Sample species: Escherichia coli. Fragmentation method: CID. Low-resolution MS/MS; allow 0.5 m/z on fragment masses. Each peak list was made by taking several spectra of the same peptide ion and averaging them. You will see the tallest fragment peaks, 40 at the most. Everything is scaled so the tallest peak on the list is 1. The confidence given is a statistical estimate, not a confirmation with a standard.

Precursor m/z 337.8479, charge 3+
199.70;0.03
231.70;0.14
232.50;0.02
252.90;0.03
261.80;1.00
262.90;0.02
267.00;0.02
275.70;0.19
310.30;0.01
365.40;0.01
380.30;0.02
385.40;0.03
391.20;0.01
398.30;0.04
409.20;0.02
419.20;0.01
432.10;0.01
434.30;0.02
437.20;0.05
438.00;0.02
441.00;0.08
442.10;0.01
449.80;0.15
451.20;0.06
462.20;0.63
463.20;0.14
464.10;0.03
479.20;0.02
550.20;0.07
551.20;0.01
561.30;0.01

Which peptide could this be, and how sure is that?
LEHAVPM(ox)AK (high)

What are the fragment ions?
{"y4²⁺": 231.70, "b5²⁺": 275.70, "b3": 380.30, "y7²⁺": 385.40, "y8²⁺": 449.80, "b4": 451.20, "y4": 462.20, "y4+i": 463.20, "b5": 550.20, "b5+i": 551.20}

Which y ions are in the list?
y4, y7 and y8.

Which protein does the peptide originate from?
KHG/KDPG aldolase (eda, P0A955), residues 26 to 34.

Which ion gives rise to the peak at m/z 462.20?
For m/z 462.20, the assignment is y4: the last 4 residues (PMAK), charge 1+.